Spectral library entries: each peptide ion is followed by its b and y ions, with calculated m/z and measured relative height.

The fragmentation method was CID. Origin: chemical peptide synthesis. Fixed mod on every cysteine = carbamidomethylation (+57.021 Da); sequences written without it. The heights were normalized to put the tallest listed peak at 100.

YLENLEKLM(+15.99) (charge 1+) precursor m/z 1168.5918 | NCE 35
1. [407.232, 8] y3
2. [520.240, 3] b4
3. [536.275, 6] y4
4. [633.324, 9] b5
5. [649.359, 4] y5
6. [762.367, 13] b6
7. [763.402, 8] y6
8. [890.462, 14] b7
9. [892.444, 4] y7
10. [1003.546, 100] b8
11. [1005.529, 1] y8

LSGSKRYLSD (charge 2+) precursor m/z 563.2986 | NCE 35
1. [201.123, 7] b2
2. [221.077, 6] y2
3. [391.214, 3] y6²⁺
4. [396.722, 7] b7²⁺
5. [434.730, 6] y7²⁺
6. [453.264, 22] b8²⁺
7. [463.241, 54] y8²⁺
8. [473.272, 6] b5
9. [497.224, 29] y4
10. [506.757, 100] y9²⁺
11. [629.373, 4] b6
12. [653.325, 14] y5
13. [781.420, 8] y6
14. [792.436, 18] b7
15. [868.452, 3] y7
16. [905.520, 10] b8
17. [925.474, 15] y8
18. [1012.506, 4] y9

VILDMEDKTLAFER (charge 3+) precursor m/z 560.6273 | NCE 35
1. [213.160, 5] b2
2. [451.230, 6] y3
3. [490.264, 2] y8²⁺
4. [522.267, 14] y4
5. [523.265, 7] b9²⁺
6. [579.807, 5] b10²⁺
7. [615.326, 3] b11²⁺
8. [620.306, 2] y10²⁺
9. [635.351, 2] y5
10. [677.819, 6] y11²⁺
11. [734.361, 100] y12²⁺
12. [736.399, 1] y6
13. [790.903, 2] y13²⁺
14. [1045.523, 3] b9

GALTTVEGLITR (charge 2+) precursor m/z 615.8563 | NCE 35
1. [242.150, 6] b3
2. [276.167, 33] y2
3. [343.198, 15] b4
4. [389.251, 53] y3
5. [444.245, 13] b5
6. [444.761, 3] y8²⁺
7. [495.285, 8] y9²⁺
8. [502.335, 17] y4
9. [543.314, 40] b6
10. [551.827, 25] y10²⁺
11. [559.356, 79] y5
12. [672.356, 31] b7
13. [688.399, 100] y6
14. [729.378, 8] b8
15. [787.467, 49] y7
16. [842.462, 31] b9
17. [888.515, 43] y8
18. [955.546, 29] b10
19. [989.563, 29] y9
20. [1056.594, 10] b11

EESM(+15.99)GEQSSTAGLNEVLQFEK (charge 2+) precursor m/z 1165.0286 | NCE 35
1. [423.224, 17] y3
2. [493.160, 1] b4
3. [550.181, 2] b5
4. [551.282, 18] y4
5. [624.335, 1] y11²⁺
6. [664.366, 43] y5
7. [679.224, 4] b6
8. [763.435, 18] y6
9. [807.283, 8] b7
10. [892.477, 22] y7
11. [894.315, 9] b8
12. [918.952, 3] y17²⁺
13. [981.347, 5] b9
14. [992.470, 12] y18²⁺
15. [1006.520, 65] y8
16. [1035.986, 37] y19²⁺
17. [1082.394, 8] b10
18. [1100.507, 10] y20²⁺
19. [1119.604, 20] y9
20. [1153.431, 9] b11
21. [1176.626, 100] y10
22. [1210.453, 3] b12
23. [1247.663, 62] y11
24. [1323.537, 14] b13
25. [1348.711, 48] y12
26. [1435.743, 42] y13
27. [1437.580, 7] b14
28. [1522.775, 55] y14
29. [1566.622, 6] b15
30. [1650.833, 25] y15
31. [1665.691, 15] b16
32. [1778.775, 13] b17
33. [1779.876, 8] y16
34. [1836.897, 12] y17
35. [1906.833, 13] b18

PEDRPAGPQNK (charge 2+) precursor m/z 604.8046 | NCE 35
1. [261.156, 2] y2
2. [342.130, 2] b3
3. [434.243, 2] y8²⁺
4. [486.267, 6] y4
5. [491.757, 2] y9²⁺
6. [498.231, 100] b4
7. [531.752, 2] b10²⁺
8. [543.289, 5] y5
9. [556.278, 4] y10²⁺
10. [595.283, 23] b5
11. [666.321, 12] b6
12. [711.378, 94] y7
13. [723.342, 21] b7
14. [867.480, 2] y8
15. [948.453, 14] b9
16. [1062.496, 4] b10

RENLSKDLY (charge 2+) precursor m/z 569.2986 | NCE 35
1. [182.081, 4] y1
2. [286.151, 3] b2
3. [295.165, 12] y2
4. [313.163, 1] y5²⁺
5. [364.706, 2] b6²⁺
6. [400.194, 4] b3
7. [410.192, 2] y3
8. [422.220, 65] b7²⁺
9. [426.727, 3] y7²⁺
10. [478.762, 100] b8²⁺
11. [513.278, 26] b4
12. [538.287, 7] y4
13. [600.310, 26] b5
14. [625.319, 5] y5
15. [728.405, 36] b6
16. [843.432, 35] b7
17. [852.446, 1] y7
18. [956.516, 3] b8

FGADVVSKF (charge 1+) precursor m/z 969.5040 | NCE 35
1. [276.134, 1] b3
2. [294.181, 2] y2
3. [381.213, 12] y3
4. [391.161, 29] b4
5. [480.282, 20] y4
6. [490.230, 35] b5
7. [579.350, 22] y5
8. [589.298, 48] b6
9. [676.330, 24] b7
10. [694.377, 5] y6
11. [765.414, 4] y7
12. [804.425, 100] b8
13. [822.436, 16] y8

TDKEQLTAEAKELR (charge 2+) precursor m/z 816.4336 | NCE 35
1. [288.203, 17] y2
2. [345.177, 3] b3
3. [417.246, 8] y3
4. [474.219, 12] b4
5. [545.341, 9] y4
6. [579.828, 3] y10²⁺
7. [602.278, 6] b5
8. [616.378, 30] y5
9. [644.349, 9] y11²⁺
10. [672.836, 1] b12²⁺
11. [708.396, 100] y12²⁺
12. [715.362, 16] b6
13. [745.420, 21] y6
14. [765.910, 5] y13²⁺
15. [887.447, 6] b8
16. [917.505, 69] y8
17. [1016.490, 8] b9
18. [1030.589, 35] y9
19. [1087.527, 5] b10
20. [1158.648, 36] y10
21. [1215.622, 6] b11
22. [1287.690, 20] y11
23. [1344.664, 12] b12
24. [1457.748, 4] b13

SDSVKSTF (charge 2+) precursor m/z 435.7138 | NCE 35
1. [166.086, 25] y1
2. [203.066, 50] b2
3. [267.134, 3] y2
4. [290.098, 9] b3
5. [334.684, 7] y6²⁺
6. [353.174, 2] b7²⁺
7. [354.166, 4] y3
8. [389.167, 7] b4
9. [482.261, 50] y4
10. [517.262, 2] b5
11. [581.329, 17] y5
12. [604.294, 2] b6
13. [668.361, 100] y6
14. [705.341, 27] b7
15. [783.388, 2] y7

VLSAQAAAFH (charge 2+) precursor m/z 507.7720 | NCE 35
1. [156.077, 3] y1
2. [213.160, 24] b2
3. [300.192, 5] b3
4. [303.145, 5] y2
5. [322.661, 3] y6²⁺
6. [358.180, 1] y7²⁺
7. [371.229, 4] b4
8. [374.182, 25] y3
9. [401.696, 9] y8²⁺
10. [445.219, 17] y4
11. [458.238, 7] y9²⁺
12. [499.287, 37] b5
13. [516.257, 15] y5
14. [570.325, 8] b6
15. [641.362, 14] b7
16. [644.315, 18] y6
17. [712.399, 3] b8
18. [715.352, 12] y7
19. [802.384, 100] y8
20. [859.467, 3] b9
21. [915.468, 2] y9

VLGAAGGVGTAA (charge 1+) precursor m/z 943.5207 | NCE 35
1. [412.255, 1] b5
2. [469.277, 3] b6
3. [475.251, 5] y6
4. [526.298, 12] b7
5. [532.273, 11] y7
6. [603.310, 8] y8
7. [625.367, 59] b8
8. [674.347, 3] y9
9. [682.388, 10] b9
10. [731.368, 22] y10
11. [783.436, 34] b10
12. [844.452, 4] y11
13. [854.473, 100] b11